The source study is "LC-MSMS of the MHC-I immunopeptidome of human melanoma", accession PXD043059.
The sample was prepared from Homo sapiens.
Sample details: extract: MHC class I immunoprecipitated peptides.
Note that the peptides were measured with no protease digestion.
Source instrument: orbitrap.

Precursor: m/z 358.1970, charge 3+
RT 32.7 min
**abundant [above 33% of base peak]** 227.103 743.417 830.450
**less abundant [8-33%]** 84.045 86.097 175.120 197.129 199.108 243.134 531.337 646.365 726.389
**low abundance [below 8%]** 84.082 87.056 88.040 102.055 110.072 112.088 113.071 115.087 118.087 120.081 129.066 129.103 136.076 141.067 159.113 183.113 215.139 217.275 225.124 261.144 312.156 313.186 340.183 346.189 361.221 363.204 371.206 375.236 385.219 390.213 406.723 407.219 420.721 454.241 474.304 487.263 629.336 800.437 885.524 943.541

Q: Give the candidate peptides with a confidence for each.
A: ELSPDRSLR - 99%

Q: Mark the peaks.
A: {"imm(E-H2O)": 84.045, "imm(L/I)": 86.097, "imm(D)": 88.040, "a1": 102.055, "imm(R-NH3)": 112.088, "y1": 175.120, "a2": 215.139, "b2-H2O": 225.124, "b2": 243.134, "b3-H2O": 312.156, "y6-H2O²⁺": 363.204, "y3": 375.236, "y7-H2O²⁺": 406.723, "y7-NH3²⁺": 407.219, "y4": 531.337, "y5-NH3": 629.336, "y5": 646.365, "y6-NH3": 726.389, "y6": 743.417, "y7": 830.450, "y8": 943.541}

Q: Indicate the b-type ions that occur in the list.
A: b2.

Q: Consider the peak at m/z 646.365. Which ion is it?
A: The peak at m/z 646.365 is assigned to y5, which represents the last 5 residues (DRSLR), charge 1+.

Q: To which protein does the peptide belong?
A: Exocyst complex component 8 (EXOC8, Q8IYI6), residues 397 to 405.